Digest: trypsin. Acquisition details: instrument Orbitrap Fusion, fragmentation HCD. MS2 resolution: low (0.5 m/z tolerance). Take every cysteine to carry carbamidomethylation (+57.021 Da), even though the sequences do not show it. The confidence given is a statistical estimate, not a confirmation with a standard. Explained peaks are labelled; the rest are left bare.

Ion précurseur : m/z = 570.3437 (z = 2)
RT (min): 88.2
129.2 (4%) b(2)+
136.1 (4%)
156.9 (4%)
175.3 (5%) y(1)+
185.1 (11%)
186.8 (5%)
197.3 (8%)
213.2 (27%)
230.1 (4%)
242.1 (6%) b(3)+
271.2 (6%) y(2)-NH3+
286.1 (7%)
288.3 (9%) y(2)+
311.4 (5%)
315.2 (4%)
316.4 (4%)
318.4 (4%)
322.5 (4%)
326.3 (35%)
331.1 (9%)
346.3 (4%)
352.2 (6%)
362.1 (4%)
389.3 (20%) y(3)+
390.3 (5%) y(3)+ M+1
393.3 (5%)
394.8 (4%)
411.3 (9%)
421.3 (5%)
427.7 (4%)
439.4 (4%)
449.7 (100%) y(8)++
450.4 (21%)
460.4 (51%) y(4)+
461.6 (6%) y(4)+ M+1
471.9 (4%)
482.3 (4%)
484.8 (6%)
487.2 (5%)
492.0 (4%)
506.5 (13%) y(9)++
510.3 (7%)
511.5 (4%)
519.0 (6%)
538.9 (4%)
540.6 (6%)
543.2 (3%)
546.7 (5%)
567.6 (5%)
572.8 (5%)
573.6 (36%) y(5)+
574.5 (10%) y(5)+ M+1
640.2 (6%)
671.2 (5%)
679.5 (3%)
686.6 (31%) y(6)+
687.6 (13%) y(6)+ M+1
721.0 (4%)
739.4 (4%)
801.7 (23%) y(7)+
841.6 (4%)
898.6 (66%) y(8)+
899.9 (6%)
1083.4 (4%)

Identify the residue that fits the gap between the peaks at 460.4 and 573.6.
Gap 113.2: leucine or isoleucine (L/I), residue mass 113.1.

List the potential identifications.
AGLPDLIATLR [confident]

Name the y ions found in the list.
y1, y2, y3, y4, y5, y6, y7, y8 and y9.

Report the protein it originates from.
Type III PLP-dependent enzyme (KEC54_18825, A0AAX3WD90), residues 270 to 280; the same sequence is also encoded elsewhere (other genes: 1).

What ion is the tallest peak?
The m/z 449.7 peak is y(8)++, meaning the last 8 residues (PDLIATLR), charge 2+.

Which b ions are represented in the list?
b2 and b3.